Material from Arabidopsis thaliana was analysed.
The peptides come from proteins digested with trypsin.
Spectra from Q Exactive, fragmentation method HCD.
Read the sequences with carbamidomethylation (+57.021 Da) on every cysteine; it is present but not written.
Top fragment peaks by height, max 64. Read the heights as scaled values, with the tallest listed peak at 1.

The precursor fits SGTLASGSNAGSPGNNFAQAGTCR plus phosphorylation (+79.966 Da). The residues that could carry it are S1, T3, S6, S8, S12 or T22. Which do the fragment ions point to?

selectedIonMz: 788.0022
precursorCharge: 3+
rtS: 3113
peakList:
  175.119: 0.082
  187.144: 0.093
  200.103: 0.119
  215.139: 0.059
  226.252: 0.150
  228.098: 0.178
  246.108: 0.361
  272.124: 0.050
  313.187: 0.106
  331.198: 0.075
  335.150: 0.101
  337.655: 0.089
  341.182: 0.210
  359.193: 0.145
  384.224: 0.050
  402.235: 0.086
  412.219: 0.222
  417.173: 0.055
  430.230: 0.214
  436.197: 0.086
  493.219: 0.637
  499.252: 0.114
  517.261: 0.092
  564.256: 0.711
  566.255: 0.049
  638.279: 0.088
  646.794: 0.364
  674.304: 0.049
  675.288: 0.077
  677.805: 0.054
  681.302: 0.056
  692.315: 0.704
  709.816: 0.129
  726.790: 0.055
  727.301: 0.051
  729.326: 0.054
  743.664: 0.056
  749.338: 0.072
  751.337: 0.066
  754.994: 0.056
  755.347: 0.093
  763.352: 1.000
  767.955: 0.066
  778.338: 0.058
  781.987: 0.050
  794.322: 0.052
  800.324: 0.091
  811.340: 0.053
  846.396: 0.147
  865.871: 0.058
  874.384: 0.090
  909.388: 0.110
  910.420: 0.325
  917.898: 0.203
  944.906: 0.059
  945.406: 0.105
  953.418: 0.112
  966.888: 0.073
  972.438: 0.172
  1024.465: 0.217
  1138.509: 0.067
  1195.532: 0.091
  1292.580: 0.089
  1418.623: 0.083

y15^2 at 794.322 and b10 at 846.396 can be explained by S12 but not by S8. Putting the modification on S12 matches b6 at 517.261, y15^2 at 794.322 and b10 at 846.396; putting it on S6 does not. S12 fits b3 at 246.108, b5 at 430.230 and b10 at 846.396; the alternative, T3, fails to. Position of the modification: S12. Written out: SGTLASGSNAGS(+79.97)PGNNFAQAGTCR.

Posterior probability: 0.99
Peak annotations:
175.119 → y1
335.150 → y2
436.197 → y3
493.219 → y4
564.256 → y5
692.315 → y6
763.352 → y7
910.420 → y8
1024.465 → y9
1138.509 → y10
1195.532 → y11
1292.580 → y12
646.794 → y12^2
794.322 → y15^2
966.888 → y19^2
246.108 → b3
359.193 → b4
430.230 → b5
517.261 → b6
846.396 → b10
674.304 → y6-18
675.288 → y6-17
337.655 → y6-18^2
638.279 → y12-17^2
681.302 → y13-98^2
1418.623 → y14-98
709.816 → y14-98^2
874.384 → y18-98^2
917.898 → y19-98^2
953.418 → y20-98^2
228.098 → b3-18
341.182 → b4-18
412.219 → b5-18
499.252 → b6-18
972.438 → b12-98
331.198 → a4
402.235 → a5
755.347 → precursor-98^3
187.144 → internal-TL-28
200.103 → internal-AQ
215.139 → internal-TL